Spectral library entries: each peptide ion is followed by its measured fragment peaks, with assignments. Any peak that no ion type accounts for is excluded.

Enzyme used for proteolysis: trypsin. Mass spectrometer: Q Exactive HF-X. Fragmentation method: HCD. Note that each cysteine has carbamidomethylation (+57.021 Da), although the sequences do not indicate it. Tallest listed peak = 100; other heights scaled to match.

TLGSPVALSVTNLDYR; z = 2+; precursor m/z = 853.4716
{136.078, 36} [immonium Y] {145.063, 10} [internal-GS] {175.121, 17} [y1] {187.147, 94} [a2]
{197.131, 30} [b2-H2O] {201.127, 7} [internal-LS] {215.142, 67} [b2] {229.121, 13} [internal-LD]
{244.169, 8} [a3] {258.150, 7} [internal-LGS] {268.169, 42} [internal-PVA] {272.164, 33} [b3]
{331.200, 8} [a4] {338.187, 77} [y2] {341.186, 24} [b4-H2O] {355.203, 7} [internal-LGSP]
{359.199, 24} [b4] {381.256, 15} [internal-PVAL] {453.213, 12} [y3] {468.289, 13} [internal-PVALS]
{537.310, 11} [b6-H2O] {608.352, 14} [b7-H2O] {674.377, 25} [y12^2] {680.342, 12} [y5]
{721.435, 9} [b8-H2O] {781.395, 40} [y6] {880.466, 30} [y7] {967.498, 100} [y8]
{1080.583, 61} [y9] {1151.622, 67} [y10] {1250.687, 14} [y11] {1347.745, 75} [y12]
{1491.810, 22} [y14]
Est. probability: 99%

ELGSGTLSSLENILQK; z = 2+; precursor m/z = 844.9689
{129.104, 14} [y1-H2O] {130.088, 12} [y1-NH3] {147.115, 35} [y1] {201.126, 8} [internal-LS]
{215.142, 56} [a2] {225.127, 29} [b2-H2O] {243.137, 19} [b2] {257.164, 11} [y2-H2O]
{258.148, 18} [y2-NH3] {275.175, 36} [y2] {369.182, 35} [b4-H2O] {388.262, 42} [y3]
{426.204, 9} [b5-H2O] {501.348, 11} [y4] {527.253, 33} [b6-H2O] {615.393, 23} [y5]
{640.340, 15} [b7-H2O] {727.377, 8} [b8-H2O] {744.436, 27} [y6] {944.556, 46} [y8]
{1031.588, 100} [y9] {1144.676, 42} [y10] {1245.723, 16} [y11] {1302.745, 22} [y12]
{1446.800, 16} [y14]
Est. probability: 99%

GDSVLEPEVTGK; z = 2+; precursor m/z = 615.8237
{102.057, 22} [immonium E] {129.104, 28} [y1-H2O] {147.115, 11} [y1] {186.127, 10} [y2-H2O]
{187.110, 14} [y2-NH3] {204.137, 11} [y2] {242.081, 29} [b3-H2O] {260.092, 30} [b3]
{305.186, 27} [y3] {331.168, 10} [a4] {341.150, 36} [b4-H2O] {359.161, 13} [b4]
{404.257, 12} [y4] {630.355, 100} [y6] {741.389, 19} [y7-H2O] {759.399, 40} [y7]
{872.487, 78} [y8]
Est. probability: 99%

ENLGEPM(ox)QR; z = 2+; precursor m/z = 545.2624
{101.073, 13} [immonium Q] {102.057, 12} [a1] {175.122, 25} [y1] {216.101, 8} [a2]
{226.085, 39} [b2-H2O] {244.096, 51} [b2] {274.141, 15} [y4^2] {300.159, 9} [internal-LGE]
{303.182, 9} [y2] {339.172, 20} [b3-H2O] {396.195, 18} [b4-H2O] {483.275, 44} [y4-CH4SO]
{529.265, 17} [y4-H2O] {547.273, 100} [y4] {669.339, 29} [y6-CH4SO] {676.319, 13} [y5]
{733.339, 65} [y6] {782.431, 9} [y7-CH4SO] {846.426, 15} [y7]
Est. probability: 99%